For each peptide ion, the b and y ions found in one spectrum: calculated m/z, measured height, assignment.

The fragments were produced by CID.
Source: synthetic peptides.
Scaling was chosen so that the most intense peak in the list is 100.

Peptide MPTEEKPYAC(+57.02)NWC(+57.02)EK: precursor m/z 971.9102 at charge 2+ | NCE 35
276.155   1 (y2); 330.148   2 (b3); 407.194   1 (b7++); 436.186   4 (y3); 459.191   5 (b4); 484.192   1 (y7++)
524.244   1 (b9++); 588.233   15 (b5); 604.260   1 (b10++); 614.250   1 (y9++); 622.265   4 (y4); 661.281   1 (b11++)
678.297   4 (y10++); 716.328   20 (b6); 736.308   5 (y5); 742.818   3 (y11++); 754.321   1 (b12++); 807.340   5 (y12++)
813.381   1 (b7); 834.336   1 (b13++); 857.864   7 (y13++); 896.339   11 (y6); 898.857   3 (b14++); 906.390   13 (y14++)
967.376   1 (y7); 976.444   1 (b8); 1047.482   6 (b9); 1130.439   4 (y8); 1207.512   3 (b10); 1227.492   100 (y9)
1321.555   3 (b11); 1355.587   14 (y10); 1484.630   7 (y11); 1507.634   4 (b12); 1613.672   2 (y12); 1667.665   2 (b13)
1714.720   2 (y13); 1796.708   1 (b14); 1811.773   1 (y14)

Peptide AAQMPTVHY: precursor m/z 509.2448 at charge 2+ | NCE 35
143.081   1 (b2); 182.081   3 (y1); 260.132   2 (y4++); 271.140   37 (b3); 308.658   12 (y5++); 319.140   7 (y2)
374.178   6 (y6++); 402.181   31 (b4); 418.208   7 (y3); 418.708   7 (b8++); 438.208   74 (y7++); 473.726   7 (y8++)
499.233   2 (b5); 519.256   4 (y4); 600.281   1 (b6); 616.309   100 (y5); 699.349   3 (b7); 747.349   51 (y6)
836.408   4 (b8); 875.408   6 (y7); 946.445   1 (y8)

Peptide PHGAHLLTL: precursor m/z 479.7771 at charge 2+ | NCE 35
182.092   1 (b4++); 233.150   49 (y2); 235.119   18 (b2); 250.622   1 (b5++); 292.140   1 (b3); 307.164   14 (b6++)
334.211   1 (y6++); 346.234   9 (y3); 363.706   43 (b7++); 414.230   100 (b8++); 431.251   17 (y8++); 459.318   4 (y4)
500.236   13 (b5); 596.377   4 (y5); 613.320   24 (b6); 667.414   1 (y6); 724.435   24 (y7); 726.405   54 (b7)
827.452   6 (b8); 861.494   1 (y8)

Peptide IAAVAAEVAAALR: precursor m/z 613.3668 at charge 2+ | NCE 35
175.119   4 (y1); 185.128   6 (b2); 256.166   16 (b3); 288.203   25 (y2); 355.234   20 (b4); 359.240   53 (y3)
365.216   1 (y7++); 426.271   19 (b5); 430.277   100 (y4); 436.253   1 (y9++); 485.788   1 (y10++); 497.308   21 (b6)
501.314   56 (y5); 521.306   6 (y11++); 556.825   2 (y12++); 600.383   31 (y6); 626.351   19 (b7); 725.419   37 (b8)
729.425   50 (y7); 796.456   78 (b9); 800.462   74 (y8); 867.493   45 (b10); 871.500   95 (y9); 938.531   33 (b11)
970.568   15 (y10); 1041.605   20 (y11); 1051.615   26 (b12); 1112.642   2 (y12)

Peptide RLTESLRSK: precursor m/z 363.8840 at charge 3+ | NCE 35
147.113   7 (y1); 195.627   1 (y3++); 234.145   5 (y2); 250.645   5 (b4++); 252.169   5 (y4++); 270.192   18 (b2)
294.161   3 (b5++); 295.685   100 (y5++); 350.703   11 (b6++); 371.240   20 (b3); 390.246   25 (y3); 410.730   4 (y7++)
428.754   41 (b7++); 467.272   4 (y8++); 472.270   25 (b8++); 500.283   53 (b4); 503.330   19 (y4); 587.315   11 (b5)
590.362   26 (y5); 700.399   1 (b6); 719.405   3 (y6); 820.452   2 (y7)

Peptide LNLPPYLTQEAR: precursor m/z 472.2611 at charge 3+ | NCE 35
175.119   15 (y1); 188.103   1 (y3++); 228.134   85 (b2); 246.156   7 (y2); 252.132   1 (y4++); 341.218   100 (b3)
359.198   11 (y6++); 375.199   10 (y3); 438.271   6 (b4); 440.730   13 (y7++); 503.257   3 (y4); 535.324   4 (b5)
537.783   35 (y9++); 594.325   16 (y10++); 604.305   2 (y5); 698.387   7 (b6); 717.389   2 (y6); 811.471   3 (b7)
880.452   1 (y7); 912.519   1 (b8)

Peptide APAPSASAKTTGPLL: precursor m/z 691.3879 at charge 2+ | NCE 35
240.134   7 (b3); 245.186   1 (y2); 337.187   1 (b4); 342.239   4 (y3); 365.229   1 (y7++); 391.214   1 (b9++)
399.260   4 (y4); 424.219   2 (b5); 441.738   1 (b10++); 444.263   1 (y9++); 479.782   1 (y10++); 492.261   4 (b11++)
495.256   6 (b6); 500.308   3 (y5); 520.772   1 (b12++); 569.299   1 (b13++); 571.824   100 (y12++); 582.288   3 (b7)
601.356   3 (y6); 607.343   18 (y13++); 625.841   11 (b14++); 653.325   3 (b8); 655.869   13 (y14++); 729.451   9 (y7)
781.420   3 (b9); 800.488   10 (y8); 882.468   3 (b10); 887.520   24 (y9); 958.557   10 (y10); 983.516   6 (b11)
1040.537   6 (b12); 1045.589   10 (y11); 1137.590   1 (b13); 1142.642   40 (y12); 1213.679   11 (y13); 1250.674   1 (b14)
1310.731   1 (y14)

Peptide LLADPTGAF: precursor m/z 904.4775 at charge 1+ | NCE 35
294.145   1 (y3); 298.213   1 (b3); 395.193   2 (y4); 413.239   2 (b4); 492.245   62 (y5); 510.292   2 (b5)
607.272   21 (y6); 611.340   8 (b6); 668.361   22 (b7); 678.309   9 (y7); 739.398   100 (b8); 791.393   1 (y8)

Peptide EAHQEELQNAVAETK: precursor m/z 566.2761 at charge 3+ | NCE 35
201.087   1 (b2); 233.606   1 (b4++); 248.160   12 (y2); 274.158   1 (y5++); 298.127   1 (b5++); 309.676   1 (y6++)
338.146   1 (b3); 362.648   2 (b6++); 366.698   13 (y7++); 377.203   11 (y3); 419.190   24 (b7++); 430.727   14 (y8++)
448.240   57 (y4); 466.204   6 (b4); 483.220   77 (b8++); 487.269   6 (y9++); 540.241   48 (b9++); 547.309   100 (y5)
551.791   4 (y10++); 575.760   56 (b10++); 595.247   5 (b5); 616.312   19 (y11++); 618.346   35 (y6); 625.294   38 (b11++)
660.813   21 (b12++); 680.341   2 (y12++); 724.290   16 (b6); 725.334   30 (b13++); 732.389   79 (y7); 748.871   3 (y13++)
775.858   10 (b14++); 784.389   2 (y14++); 837.374   15 (b7); 860.447   14 (y8); 965.432   9 (b8); 973.531   1 (y9)
1079.475   1 (b9); 1102.574   1 (y10); 1150.512   1 (b10); 1231.616   1 (y11); 1249.581   1 (b11); 1320.618   1 (b12)

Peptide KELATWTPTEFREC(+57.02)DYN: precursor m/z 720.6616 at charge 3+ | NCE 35
221.637   1 (b4++); 258.145   1 (b2); 272.160   1 (b5++); 296.124   2 (y2); 365.200   1 (b6++); 371.229   1 (b3)
411.151   3 (y3); 415.724   1 (b7++); 428.666   1 (y6++); 442.266   1 (b4); 464.250   1 (b8++); 502.201   2 (y7++)
514.774   1 (b9++); 543.314   2 (b5); 566.722   1 (y8++); 571.182   3 (y4); 579.295   3 (b10++); 617.246   1 (y9++)
665.772   10 (y10++); 700.224   4 (y5); 729.393   3 (b6); 730.880   5 (b12++); 795.402   8 (b13++); 809.336   2 (y12++)
830.441   9 (b7); 856.325   2 (y6); 859.859   2 (y13++); 875.417   16 (b14++); 895.378   1 (y14++); 927.493   1 (b8)
932.930   30 (b15++); 951.920   1 (y15++); 1003.394   3 (y7); 1014.462   100 (b16++); 1016.441   3 (y16++); 1028.541   1 (b9)
1132.436   1 (y8); 1157.584   1 (b10); 1233.484   1 (y9); 1304.652   1 (b11); 1330.537   1 (y10); 1431.584   1 (y11)

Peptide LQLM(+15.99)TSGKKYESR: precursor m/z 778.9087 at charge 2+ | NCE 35
242.150   1 (b2); 262.151   4 (y2); 355.234   1 (b3); 391.194   1 (y3); 434.238   1 (y7++); 438.236   1 (b8++)
477.754   1 (y8++); 502.269   1 (b4); 502.284   1 (b9++); 528.278   1 (y9++); 554.257   3 (y4); 601.795   2 (y10++)
603.317   1 (b5); 648.337   1 (b11++); 658.337   8 (y11++); 682.352   5 (y5); 690.349   1 (b6); 691.853   1 (b12++)
722.367   1 (y12++); 747.371   100 (b7); 810.447   1 (y6); 867.468   3 (y7); 875.466   1 (b8); 954.500   4 (y8)
1003.560   1 (b9); 1055.548   5 (y9); 1166.624   1 (b10); 1202.583   2 (y10); 1295.666   4 (b11); 1315.667   2 (y11)
1382.698   1 (b12); 1443.726   1 (y12)

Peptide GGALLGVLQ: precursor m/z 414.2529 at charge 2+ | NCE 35
147.076   26 (y1); 186.087   7 (b3); 260.160   100 (y2); 299.171   42 (b4); 359.229   18 (y3); 469.277   16 (b6)
529.334   35 (y5); 568.345   61 (b7); 642.419   3 (y6); 681.429   15 (b8); 713.456   1 (y7)

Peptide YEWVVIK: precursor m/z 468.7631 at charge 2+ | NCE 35
147.113   4 (y1); 260.197   4 (y2); 293.113   38 (b2); 322.710   3 (y5++); 359.265   4 (y3); 387.231   1 (y6++)
458.334   7 (y4); 479.193   3 (b3); 578.261   3 (b4); 644.413   100 (y5); 677.329   9 (b5); 773.456   8 (y6)
790.413   5 (b6)

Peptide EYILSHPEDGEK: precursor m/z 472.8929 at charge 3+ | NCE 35
138.581   1 (y2++); 147.113   1 (y1); 167.092   1 (y3++); 276.155   1 (y2); 289.127   1 (y5++); 293.113   1 (b2)
333.177   3 (y3); 337.653   1 (y6++); 406.183   5 (y7++); 406.197   5 (b3); 420.716   1 (b7++); 448.204   1 (y4)
449.699   66 (y8++); 485.237   1 (b8++); 506.241   100 (y9++); 519.281   1 (b4); 542.751   2 (b9++); 562.783   19 (y10++)
571.262   1 (b10++); 606.313   1 (b5); 635.783   2 (b11++); 644.314   1 (y11++); 674.299   1 (y6); 743.372   1 (b6)
811.358   1 (y7); 969.468   1 (b8); 1084.495   1 (b9); 1141.516   1 (b10)